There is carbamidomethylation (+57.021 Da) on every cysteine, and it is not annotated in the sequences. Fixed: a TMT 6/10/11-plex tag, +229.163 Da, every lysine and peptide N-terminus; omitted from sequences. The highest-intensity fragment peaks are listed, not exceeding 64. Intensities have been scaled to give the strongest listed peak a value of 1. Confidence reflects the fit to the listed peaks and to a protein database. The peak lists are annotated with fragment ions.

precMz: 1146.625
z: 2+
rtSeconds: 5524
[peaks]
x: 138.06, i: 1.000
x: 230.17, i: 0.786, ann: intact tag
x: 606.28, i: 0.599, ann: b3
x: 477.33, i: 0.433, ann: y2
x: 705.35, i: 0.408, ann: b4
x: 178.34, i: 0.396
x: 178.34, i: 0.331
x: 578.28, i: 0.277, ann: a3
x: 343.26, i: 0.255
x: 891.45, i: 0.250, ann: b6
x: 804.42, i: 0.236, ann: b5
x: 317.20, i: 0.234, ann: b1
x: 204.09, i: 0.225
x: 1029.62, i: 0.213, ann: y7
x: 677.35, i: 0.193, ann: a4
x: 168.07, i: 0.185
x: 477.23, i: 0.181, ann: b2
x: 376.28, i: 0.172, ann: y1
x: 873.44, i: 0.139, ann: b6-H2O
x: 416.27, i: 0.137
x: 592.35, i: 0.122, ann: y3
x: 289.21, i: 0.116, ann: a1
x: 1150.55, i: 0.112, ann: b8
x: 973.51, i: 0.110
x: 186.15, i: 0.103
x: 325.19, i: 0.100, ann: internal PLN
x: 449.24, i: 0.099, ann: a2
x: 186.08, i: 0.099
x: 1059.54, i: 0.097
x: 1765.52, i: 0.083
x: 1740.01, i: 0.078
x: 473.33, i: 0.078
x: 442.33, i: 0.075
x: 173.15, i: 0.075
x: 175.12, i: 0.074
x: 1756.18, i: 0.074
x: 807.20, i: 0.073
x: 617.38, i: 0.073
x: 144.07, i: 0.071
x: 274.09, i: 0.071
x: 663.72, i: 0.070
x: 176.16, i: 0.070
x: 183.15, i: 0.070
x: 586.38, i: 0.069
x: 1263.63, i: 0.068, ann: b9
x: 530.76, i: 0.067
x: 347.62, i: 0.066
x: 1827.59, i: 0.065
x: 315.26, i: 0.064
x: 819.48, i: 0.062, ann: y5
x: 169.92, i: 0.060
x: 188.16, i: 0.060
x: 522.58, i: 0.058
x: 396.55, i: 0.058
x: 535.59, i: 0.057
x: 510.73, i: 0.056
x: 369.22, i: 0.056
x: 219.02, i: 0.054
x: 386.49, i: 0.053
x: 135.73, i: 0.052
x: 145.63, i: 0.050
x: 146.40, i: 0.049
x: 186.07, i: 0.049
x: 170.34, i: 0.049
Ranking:
  SCEVVSVCLPLNLDTK (high, 99%)
Monoisotopic mass: 2291.2271 Da | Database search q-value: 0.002 | Protein: Vitamin K-dependent protein S (PROS1, P07225) | Protein positions: 281-296 | Species: Homo sapiens | Order taken from the database: V7-C8, P10-L11, N12-L13

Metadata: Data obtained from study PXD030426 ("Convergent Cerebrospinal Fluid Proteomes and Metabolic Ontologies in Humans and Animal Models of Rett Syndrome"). Species in the dataset: Homo sapiens and Rattus norvegicus. The peptides result from digestion with trypsin. Acquired on Orbitrap Fusion Lumos with HCD.